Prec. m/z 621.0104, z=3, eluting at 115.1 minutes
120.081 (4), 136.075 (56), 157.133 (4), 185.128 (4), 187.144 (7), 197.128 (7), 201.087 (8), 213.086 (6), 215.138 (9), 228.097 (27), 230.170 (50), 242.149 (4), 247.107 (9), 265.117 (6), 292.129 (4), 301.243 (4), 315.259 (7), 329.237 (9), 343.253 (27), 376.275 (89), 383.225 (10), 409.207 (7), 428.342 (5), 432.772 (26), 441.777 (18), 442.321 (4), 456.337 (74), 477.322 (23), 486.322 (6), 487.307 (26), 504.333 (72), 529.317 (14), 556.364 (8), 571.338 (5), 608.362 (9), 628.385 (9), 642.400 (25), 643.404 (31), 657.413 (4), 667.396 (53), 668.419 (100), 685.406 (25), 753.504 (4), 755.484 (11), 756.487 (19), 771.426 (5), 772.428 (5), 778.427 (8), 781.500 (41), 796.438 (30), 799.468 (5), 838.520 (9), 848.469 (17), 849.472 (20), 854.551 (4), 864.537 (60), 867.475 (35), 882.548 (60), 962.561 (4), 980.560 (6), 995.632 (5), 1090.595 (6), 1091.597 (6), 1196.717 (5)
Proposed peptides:
1. (+229.16)-VLNEYIEYMTK(+229.16) (prob. 99%)
PTMs: a TMT 6/10/11-plex tag on the N-terminus and a TMT 6/10/11-plex tag on K11
Molecular formula: C80[13C]8H139N15[15N]2O24S
Theoretical neutral mass: 1860.0109 Da
Precursor mass error: -0.8 ppm
Matched intensity: 29%
Backbone bonds with an ion: 9 of 10
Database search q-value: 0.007
From protein: Neprilysin-3 (Nep3, Q9W5Y0)
Precursor neutral mass: 1860.009 Da
Order not fixed by the main ion series: I6-E7
Peak annotations: y1 376.275 | immonium Y 136.075 | b4-H2O 667.396 | cleaved tag 230.170 | b4 685.406 | y2 477.322 | b5 848.469 | b1 329.237 | y3 608.362 | b3 556.364 | b7 iso1 1091.597 | b7 1090.595 | y4 771.426 | b2 442.321 | a1 301.243 | a4 657.413
Probable co-eluting peptide: (+229.16)-LLPDITIAEYQK(+229.16), 3+, precursor 621.37. Ions: b2 456.337 | y2 504.333 | b4 668.419 | b5 781.500 | y4 796.438 | y5 867.475 | b6 882.548 | y6 980.560 | b7 995.632

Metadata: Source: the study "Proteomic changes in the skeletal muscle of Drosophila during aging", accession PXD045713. Species of origin: Drosophila melanogaster. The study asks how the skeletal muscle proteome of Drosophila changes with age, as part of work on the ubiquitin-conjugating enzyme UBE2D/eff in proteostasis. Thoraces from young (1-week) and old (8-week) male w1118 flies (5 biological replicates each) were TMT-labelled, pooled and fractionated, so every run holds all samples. Sample conditions: run type: fraction series; strain: w1118; material: thorax (skeletal muscle), male; mixed conditions: age 1 week and 8 weeks; fraction: 2. Protease used: trypsin. Instrument: Orbitrap Fusion, HCD.